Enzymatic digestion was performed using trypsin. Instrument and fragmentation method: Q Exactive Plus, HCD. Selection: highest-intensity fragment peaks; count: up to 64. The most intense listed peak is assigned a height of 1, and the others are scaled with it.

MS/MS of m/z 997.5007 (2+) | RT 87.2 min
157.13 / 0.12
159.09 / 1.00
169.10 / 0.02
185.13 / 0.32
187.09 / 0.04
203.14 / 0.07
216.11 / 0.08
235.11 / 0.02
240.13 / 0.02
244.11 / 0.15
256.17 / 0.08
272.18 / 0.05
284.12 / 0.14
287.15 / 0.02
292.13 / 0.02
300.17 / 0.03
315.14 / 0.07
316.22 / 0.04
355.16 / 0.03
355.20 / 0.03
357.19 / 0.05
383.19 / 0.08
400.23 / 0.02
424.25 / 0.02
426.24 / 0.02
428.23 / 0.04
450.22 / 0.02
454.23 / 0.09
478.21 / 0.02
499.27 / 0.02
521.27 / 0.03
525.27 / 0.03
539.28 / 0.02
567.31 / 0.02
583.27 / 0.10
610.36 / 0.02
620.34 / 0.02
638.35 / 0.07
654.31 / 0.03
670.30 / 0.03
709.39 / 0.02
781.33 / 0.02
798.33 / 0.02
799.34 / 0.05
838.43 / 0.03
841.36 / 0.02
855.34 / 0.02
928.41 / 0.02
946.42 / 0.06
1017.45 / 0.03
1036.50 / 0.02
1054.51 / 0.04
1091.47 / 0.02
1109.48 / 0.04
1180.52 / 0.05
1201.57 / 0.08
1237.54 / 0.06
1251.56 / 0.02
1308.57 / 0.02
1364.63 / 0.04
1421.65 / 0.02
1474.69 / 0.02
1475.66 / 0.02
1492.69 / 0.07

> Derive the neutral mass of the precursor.
1992.987 Da. Working: subtract the proton mass 1.00728 from the m/z, then multiply by 2.

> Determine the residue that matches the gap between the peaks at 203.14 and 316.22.
The gap comes to 113.08. The residue that fits is leucine or isoleucine (L/I), residue mass 113.08.

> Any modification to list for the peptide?
No.

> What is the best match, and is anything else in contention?
#1 ALAPADVAESEFYAGWIAL | 99%

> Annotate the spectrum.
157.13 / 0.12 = a2
159.09 / 1.00 = imm(W)
169.10 / 0.02 = internal AP
185.13 / 0.32 = b2
187.09 / 0.04 = unassigned
203.14 / 0.07 = y2
216.11 / 0.08 = internal GW-28
235.11 / 0.02 = internal YA
240.13 / 0.02 = internal APA
244.11 / 0.15 = internal GW
256.17 / 0.08 = b3
272.18 / 0.05 = internal WI-28
284.12 / 0.14 = internal PAD
287.15 / 0.02 = unassigned
292.13 / 0.02 = internal YAG
300.17 / 0.03 = internal WI
315.14 / 0.07 = internal AGW
316.22 / 0.04 = y3
355.16 / 0.03 = internal APAD
355.20 / 0.03 = unassigned
357.19 / 0.05 = internal GWI
383.19 / 0.08 = internal PADV
400.23 / 0.02 = unassigned
424.25 / 0.02 = b5
426.24 / 0.02 = unassigned
428.23 / 0.04 = internal AGWI
450.22 / 0.02 = unassigned
454.23 / 0.09 = internal PADVA
478.21 / 0.02 = internal YAGW
499.27 / 0.02 = unassigned
521.27 / 0.03 = b6-18
525.27 / 0.03 = unassigned
539.28 / 0.02 = b6
567.31 / 0.02 = unassigned
583.27 / 0.10 = internal PADVAE
610.36 / 0.02 = a7
620.34 / 0.02 = b7-18
638.35 / 0.07 = b7
654.31 / 0.03 = unassigned
670.30 / 0.03 = unassigned
709.39 / 0.02 = b8
781.33 / 0.02 = unassigned
798.33 / 0.02 = unassigned
799.34 / 0.05 = unassigned
838.43 / 0.03 = b9
841.36 / 0.02 = unassigned
855.34 / 0.02 = unassigned
928.41 / 0.02 = unassigned
946.42 / 0.06 = unassigned
1017.45 / 0.03 = unassigned
1036.50 / 0.02 = b11-18
1054.51 / 0.04 = b11
1091.47 / 0.02 = unassigned
1109.48 / 0.04 = unassigned
1180.52 / 0.05 = unassigned
1201.57 / 0.08 = b12
1237.54 / 0.06 = unassigned
1251.56 / 0.02 = unassigned
1308.57 / 0.02 = unassigned
1364.63 / 0.04 = b13
1421.65 / 0.02 = unassigned
1474.69 / 0.02 = b15-18
1475.66 / 0.02 = unassigned
1492.69 / 0.07 = b15

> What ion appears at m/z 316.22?
The m/z 316.22 peak is y3, meaning the last 3 residues (IAL), charge 1+.

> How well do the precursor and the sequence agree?
With a calculated m/z of 997.4989, the error comes to +1.8 ppm.

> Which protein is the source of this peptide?
Soluble lytic murein transglycosylase SdpA (sdpA, A0A0H3C7P1), residues 332 to 350.